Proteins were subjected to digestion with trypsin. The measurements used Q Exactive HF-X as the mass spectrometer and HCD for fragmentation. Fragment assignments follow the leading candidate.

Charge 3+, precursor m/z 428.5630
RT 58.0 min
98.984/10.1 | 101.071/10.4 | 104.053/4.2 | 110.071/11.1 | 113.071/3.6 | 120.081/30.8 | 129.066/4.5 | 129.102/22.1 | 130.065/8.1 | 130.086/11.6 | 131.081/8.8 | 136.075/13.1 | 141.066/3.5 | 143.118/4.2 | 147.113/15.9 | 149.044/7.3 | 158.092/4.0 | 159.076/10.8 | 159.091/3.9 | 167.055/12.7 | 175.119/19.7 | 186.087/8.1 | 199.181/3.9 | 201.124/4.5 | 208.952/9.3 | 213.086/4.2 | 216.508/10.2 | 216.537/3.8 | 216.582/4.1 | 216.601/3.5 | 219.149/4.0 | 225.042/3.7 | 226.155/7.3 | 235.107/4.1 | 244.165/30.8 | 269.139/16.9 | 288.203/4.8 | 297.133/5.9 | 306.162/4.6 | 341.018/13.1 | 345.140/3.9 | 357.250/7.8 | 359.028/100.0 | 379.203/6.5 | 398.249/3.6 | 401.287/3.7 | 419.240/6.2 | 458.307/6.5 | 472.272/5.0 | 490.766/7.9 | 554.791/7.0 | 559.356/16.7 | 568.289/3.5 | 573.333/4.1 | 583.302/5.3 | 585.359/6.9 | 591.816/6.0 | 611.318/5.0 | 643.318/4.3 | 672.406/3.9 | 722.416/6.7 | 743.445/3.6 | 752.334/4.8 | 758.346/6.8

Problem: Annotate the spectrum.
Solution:
mz,ion
147.113,y1
244.165,y2
357.250,y3
472.272,y4
585.359,y5
722.416,y6
591.816,y10²⁺
159.076,b2
129.102,y1-H2O
130.086,y1-NH3
226.155,y2-H2O
490.766,y8-NH3²⁺
554.791,y9-NH3²⁺
583.302,y10-NH3²⁺
141.066,b2-H2O
131.081,a2
101.071,Imm-Q
110.071,Imm-H
120.081,Imm-F

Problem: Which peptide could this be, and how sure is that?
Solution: TGQQFHIDIPK, high, 99%